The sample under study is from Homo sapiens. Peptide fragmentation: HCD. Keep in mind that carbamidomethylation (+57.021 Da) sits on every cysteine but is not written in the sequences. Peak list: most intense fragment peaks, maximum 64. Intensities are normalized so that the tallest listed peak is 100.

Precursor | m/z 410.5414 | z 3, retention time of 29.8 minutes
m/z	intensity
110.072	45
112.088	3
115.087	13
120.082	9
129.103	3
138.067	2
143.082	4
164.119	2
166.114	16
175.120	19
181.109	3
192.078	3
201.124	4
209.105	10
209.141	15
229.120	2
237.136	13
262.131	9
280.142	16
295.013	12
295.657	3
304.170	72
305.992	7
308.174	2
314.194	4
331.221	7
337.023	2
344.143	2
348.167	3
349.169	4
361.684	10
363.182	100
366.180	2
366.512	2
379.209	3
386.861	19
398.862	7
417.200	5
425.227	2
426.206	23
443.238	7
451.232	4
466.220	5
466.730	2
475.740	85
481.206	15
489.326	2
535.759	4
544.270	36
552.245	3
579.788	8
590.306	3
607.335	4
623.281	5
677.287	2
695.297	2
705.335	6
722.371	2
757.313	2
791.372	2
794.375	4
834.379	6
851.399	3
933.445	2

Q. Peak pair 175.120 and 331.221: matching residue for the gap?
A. Subtraction gives 156.101, which matches the residue mass of arginine (R) (156.101).

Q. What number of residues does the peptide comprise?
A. The peptide has 10 residues.

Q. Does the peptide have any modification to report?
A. The answer is no.

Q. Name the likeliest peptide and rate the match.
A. AAHVEDFERR (0.99)

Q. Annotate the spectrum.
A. 363.182 -> y8 3+; 475.740 -> y7 2+; 304.170 -> y4 2+; 110.072 -> immonium H; 544.270 -> y8 2+; 426.206 -> y6 2+; 386.861 -> y9 3+; 175.120 -> y1; 280.142 -> b3; 166.114 -> y2 2+; 481.206 -> int(HVED); 209.141 -> int(HV-CO); 115.087 -> a2; 237.136 -> int(HV); 361.684 -> y5 2+; 209.105 -> int(AH); 120.082 -> immonium F; 262.131 -> b3-H2O; 579.788 -> y9 2+; 331.221 -> y2; 443.238 -> y3-NH3; 705.335 -> y5-NH3; 834.379 -> y6-NH3; 623.281 -> b6; 417.200 -> y6-H2O 2+; 201.124 -> int(VE-CO); 143.082 -> b2; 314.194 -> y2-NH3; 535.759 -> y8-NH3 2+; 607.335 -> y4; 590.306 -> y4-NH3; 181.109 -> int(AH-CO); 295.657 -> y4-NH3 2+; 112.088 -> immonium R-NH3; 379.209 -> b4; 851.399 -> y6; 348.167 -> int(HVE-H2O); 229.120 -> int(VE); 466.730 -> y7-H2O 2+; 308.174 -> int(AHV); 933.445 -> y7-NH3; 366.180 -> int(HVE)